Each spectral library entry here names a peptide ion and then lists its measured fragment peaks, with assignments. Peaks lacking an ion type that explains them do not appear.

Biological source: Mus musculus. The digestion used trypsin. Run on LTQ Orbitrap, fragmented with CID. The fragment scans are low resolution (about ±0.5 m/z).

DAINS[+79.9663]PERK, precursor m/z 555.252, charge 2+
303.3 3 y2
413.5 3 y7-H3PO4 2+
483.2 1 b5-H3PO4
497.6 18 y8 2+
506.4 100 precursor-H3PO4 2+
529.4 5 y4
546.5 18 precursor-H2O 2+
696.4 2 y5
712.5 1 y6-H3PO4
Chance of being right: 99%

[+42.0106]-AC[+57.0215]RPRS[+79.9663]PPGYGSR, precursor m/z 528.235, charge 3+
256.1 2 b2-H2O
318.6 4 y6 2+
367.3 58 y7 2+
376.8 100 b6-H3PO4 2+
425.6 14 b6 2+ or b7-H3PO4 2+
482.3 2 y4
495.9 90 precursor-H3PO4 3+
539.4 3 y5
577.4 11 y10 2+
636.3 9 y6
733.3 47 y7
734.3 16 y7 13C
752.3 23 b6-H3PO4
753.3 6 b6-H3PO4 13C
Chance of being right: 99%